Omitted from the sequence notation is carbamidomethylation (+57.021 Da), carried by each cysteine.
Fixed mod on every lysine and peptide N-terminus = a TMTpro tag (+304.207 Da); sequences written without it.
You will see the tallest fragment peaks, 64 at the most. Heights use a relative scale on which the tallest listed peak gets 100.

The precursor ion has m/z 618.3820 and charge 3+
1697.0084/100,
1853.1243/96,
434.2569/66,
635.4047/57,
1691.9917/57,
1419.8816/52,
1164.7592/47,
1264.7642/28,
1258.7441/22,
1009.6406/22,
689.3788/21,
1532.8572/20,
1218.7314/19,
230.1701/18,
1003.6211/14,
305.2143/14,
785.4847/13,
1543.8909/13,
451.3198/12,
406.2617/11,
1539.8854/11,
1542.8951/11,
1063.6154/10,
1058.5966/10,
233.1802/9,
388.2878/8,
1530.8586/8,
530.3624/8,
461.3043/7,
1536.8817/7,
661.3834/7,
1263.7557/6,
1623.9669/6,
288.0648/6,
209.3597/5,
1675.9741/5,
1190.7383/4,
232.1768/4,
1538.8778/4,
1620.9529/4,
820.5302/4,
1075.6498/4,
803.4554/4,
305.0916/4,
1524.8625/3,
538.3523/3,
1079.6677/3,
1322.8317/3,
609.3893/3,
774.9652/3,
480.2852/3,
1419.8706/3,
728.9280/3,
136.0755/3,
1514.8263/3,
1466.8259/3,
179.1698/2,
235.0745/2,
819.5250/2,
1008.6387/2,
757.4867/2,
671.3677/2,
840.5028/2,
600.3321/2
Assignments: 451.32 -> y1 +K, 538.35 -> y2 +S, 635.40 -> y3 +P, 1164.76 -> y5 +PK, 1322.83 -> y7 +SA, 1419.88 -> y8 +P, 434.26 -> b1 +E, 689.38 -> b4 +PSA, 1218.73 -> b6 +PK, 600.33 -> b3-H2O, 671.37 -> b4-H2O, 406.26 -> a1, 661.38 -> a4, 1190.74 -> a6, 1853.12 -> prec, 785.48 -> int PSAPK, 305.21 -> tag ion
Ranking: {"EPSAPKPSK": "very high"}
Calculated monoisotopic mass: 1852.1240 Da
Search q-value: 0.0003
Species: Python bivittatus
Stretches of unproven order: S3-A4, P5-K6

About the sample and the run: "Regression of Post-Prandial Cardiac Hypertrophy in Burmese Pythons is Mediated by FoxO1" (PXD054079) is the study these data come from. The sample is from Python bivittatus. The sample: material: heart ventricle tissue; mixed: pooled feeding timepoints (TMT multiplex). The digestion used trypsin. Acquisition instrument: Q Exactive HF-X. Multiply charged fragments may be listed at their singly charged m/z, since the data were charge-deconvoluted.